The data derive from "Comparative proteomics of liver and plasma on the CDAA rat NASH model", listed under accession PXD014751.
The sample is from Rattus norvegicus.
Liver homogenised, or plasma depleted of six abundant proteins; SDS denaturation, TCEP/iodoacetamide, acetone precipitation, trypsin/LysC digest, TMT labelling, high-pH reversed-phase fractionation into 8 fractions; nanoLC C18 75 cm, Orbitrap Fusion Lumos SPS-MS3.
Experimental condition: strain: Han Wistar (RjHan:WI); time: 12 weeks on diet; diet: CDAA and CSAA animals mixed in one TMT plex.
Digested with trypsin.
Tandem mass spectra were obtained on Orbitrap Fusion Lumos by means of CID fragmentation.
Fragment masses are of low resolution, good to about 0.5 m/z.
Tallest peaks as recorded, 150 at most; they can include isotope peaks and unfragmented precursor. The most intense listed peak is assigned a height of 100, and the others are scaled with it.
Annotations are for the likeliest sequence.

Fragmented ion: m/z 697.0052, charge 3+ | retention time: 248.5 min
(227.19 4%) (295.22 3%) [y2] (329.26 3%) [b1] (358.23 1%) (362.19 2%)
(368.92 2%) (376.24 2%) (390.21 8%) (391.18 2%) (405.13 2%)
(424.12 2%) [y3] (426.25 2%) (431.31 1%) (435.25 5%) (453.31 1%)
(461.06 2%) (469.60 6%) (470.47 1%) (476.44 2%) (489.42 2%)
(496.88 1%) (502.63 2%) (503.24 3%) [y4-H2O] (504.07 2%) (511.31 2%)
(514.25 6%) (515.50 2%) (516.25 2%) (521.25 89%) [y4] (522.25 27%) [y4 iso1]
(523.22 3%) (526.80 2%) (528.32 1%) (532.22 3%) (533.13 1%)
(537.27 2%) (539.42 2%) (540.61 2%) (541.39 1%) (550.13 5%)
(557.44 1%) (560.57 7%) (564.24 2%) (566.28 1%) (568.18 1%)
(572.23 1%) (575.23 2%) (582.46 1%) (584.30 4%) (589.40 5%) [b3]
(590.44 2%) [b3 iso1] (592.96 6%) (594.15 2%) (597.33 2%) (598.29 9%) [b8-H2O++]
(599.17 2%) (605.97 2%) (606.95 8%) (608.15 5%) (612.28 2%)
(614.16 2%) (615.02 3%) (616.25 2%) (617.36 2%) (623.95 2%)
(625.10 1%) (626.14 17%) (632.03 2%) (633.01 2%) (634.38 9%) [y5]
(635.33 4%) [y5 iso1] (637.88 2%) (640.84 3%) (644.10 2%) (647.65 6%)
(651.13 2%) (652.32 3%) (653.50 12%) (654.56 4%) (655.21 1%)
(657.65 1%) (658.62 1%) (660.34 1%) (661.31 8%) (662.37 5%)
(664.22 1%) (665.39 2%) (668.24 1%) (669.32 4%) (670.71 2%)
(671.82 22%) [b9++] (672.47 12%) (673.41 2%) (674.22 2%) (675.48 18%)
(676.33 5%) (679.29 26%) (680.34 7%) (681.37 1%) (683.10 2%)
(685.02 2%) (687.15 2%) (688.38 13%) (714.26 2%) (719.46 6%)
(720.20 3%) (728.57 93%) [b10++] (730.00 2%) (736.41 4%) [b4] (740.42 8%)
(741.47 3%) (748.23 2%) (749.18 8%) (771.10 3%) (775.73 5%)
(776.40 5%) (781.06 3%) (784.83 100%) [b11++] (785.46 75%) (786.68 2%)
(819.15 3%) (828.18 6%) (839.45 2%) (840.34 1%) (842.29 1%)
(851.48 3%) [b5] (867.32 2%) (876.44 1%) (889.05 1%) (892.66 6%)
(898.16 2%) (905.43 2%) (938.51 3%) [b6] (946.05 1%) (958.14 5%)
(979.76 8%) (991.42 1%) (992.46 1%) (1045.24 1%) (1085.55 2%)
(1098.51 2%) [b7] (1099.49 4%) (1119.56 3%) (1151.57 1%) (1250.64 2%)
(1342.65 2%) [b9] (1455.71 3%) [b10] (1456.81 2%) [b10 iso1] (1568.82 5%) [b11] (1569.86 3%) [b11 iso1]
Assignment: (+229.16)-VFIM(+15.99)DSC(+57.02)DELIPEYL - high
Monoisotopic mass: 2087.9998 Da | Cleavages seen: 11 of 14 | Source protein: Heat shock protein HSP 90-beta (Hsp90ab1, P34058) | Precursor neutral mass: 2087.994 Da | Termini: one end was not made by the enzyme | Stretches of unproven order: F2-I3, D8-E9, Y14-L15